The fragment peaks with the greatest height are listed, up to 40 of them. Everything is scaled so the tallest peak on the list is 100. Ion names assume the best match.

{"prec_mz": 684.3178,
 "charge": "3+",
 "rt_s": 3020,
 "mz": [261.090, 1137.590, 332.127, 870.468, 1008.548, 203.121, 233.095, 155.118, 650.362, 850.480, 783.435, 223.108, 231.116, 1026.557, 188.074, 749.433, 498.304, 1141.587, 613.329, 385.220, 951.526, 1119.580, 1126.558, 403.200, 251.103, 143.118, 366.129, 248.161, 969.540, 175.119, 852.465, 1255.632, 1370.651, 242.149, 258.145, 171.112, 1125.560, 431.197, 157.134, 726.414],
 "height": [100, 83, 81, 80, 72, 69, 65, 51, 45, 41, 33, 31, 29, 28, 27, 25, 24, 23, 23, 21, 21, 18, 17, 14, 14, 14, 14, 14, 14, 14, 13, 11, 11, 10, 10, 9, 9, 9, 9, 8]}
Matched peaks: internal-AV-CO at 143.118; internal-AV at 171.112; internal-SY-CO at 223.108; a2 at 233.095; y2 at 248.161; internal-SY at 251.103; internal-AVS at 258.145; b2 at 261.090; b3 at 332.127; internal-SYD at 366.129; y3 at 385.220; a4 at 403.200; b4 at 431.197; y4 at 498.304; y5 at 613.329; y6 at 726.414; y7 at 783.435; y8-H2O at 852.465; y8 at 870.468; y9-H2O at 951.526; y9 at 969.540; y10-H2O at 1008.548; y10 at 1026.557; y11 at 1141.587; y12 at 1255.632; y13 at 1370.651
Top candidate: MEAVSYDNN(deam)GVSGLDLHTK - 95%
Error: +0.1 ppm; Explained intensity: 63%; Bonds covered: 15 of 18; Order not shown by the fragments: M1-E2, S5-Y6, T18-K19

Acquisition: Species of origin: Maribacter sp. MAR_2009_72. Conditions of this sample: strain: MAR_2009_72 (DSM 29384); material: cells; medium: HaHa_100V with 0.3 g/L casamino acids; treatment: galactose; dose: 2 g/L; time: harvest at OD600 0.25. Digestion of the proteins employed trypsin. The measurements used Q Exactive HF as the mass spectrometer and HCD for fragmentation.